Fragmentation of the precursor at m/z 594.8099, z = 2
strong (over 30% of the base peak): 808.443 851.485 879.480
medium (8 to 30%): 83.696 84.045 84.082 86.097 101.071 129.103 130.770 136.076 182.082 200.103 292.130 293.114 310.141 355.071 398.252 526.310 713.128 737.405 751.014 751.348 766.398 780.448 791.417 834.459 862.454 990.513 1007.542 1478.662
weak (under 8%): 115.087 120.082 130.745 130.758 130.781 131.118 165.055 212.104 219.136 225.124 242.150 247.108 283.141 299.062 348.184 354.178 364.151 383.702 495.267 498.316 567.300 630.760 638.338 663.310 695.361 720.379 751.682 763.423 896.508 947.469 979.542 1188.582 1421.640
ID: LQRQPNAAQY
Estimated confidence: confident
Modifications: none; Calculated mass: 1187.6047 Da; Explained intensity: 71%; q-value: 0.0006; Protein match: Polyhomeotic-like protein 1 (PHC1, P78364); Protein's organism: Homo sapiens; Order not shown by the fragments: L1-Q2, P5-N6
What each peak is:
mz,ion
84.045,Q-NH3 immonium
86.097,L/I immonium
101.071,Q immonium
136.076,Y immonium
182.082,y1
200.103,internal-AQ
212.104,internal-PN
225.124,b2-NH3
242.150,b2
283.141,internal-PNA
292.130,y2-H2O
293.114,y2-NH3
310.141,y2
354.178,internal-PNAA
364.151,y3-NH3
398.252,b3
495.267,b9-H2O++
498.316,a4
526.310,b4
663.310,y6
720.379,b6-NH3
737.405,b6
780.448,a7
791.417,b7-NH3
808.443,b7
851.485,a8
862.454,b8-NH3
879.480,b8
947.469,y8
979.542,a9
990.513,b9-NH3
1007.542,b9

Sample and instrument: In terms of species, the sample is from Homo sapiens. The peptides went into the measurement without being digested by a protease. Source instrument: Q Exactive HF.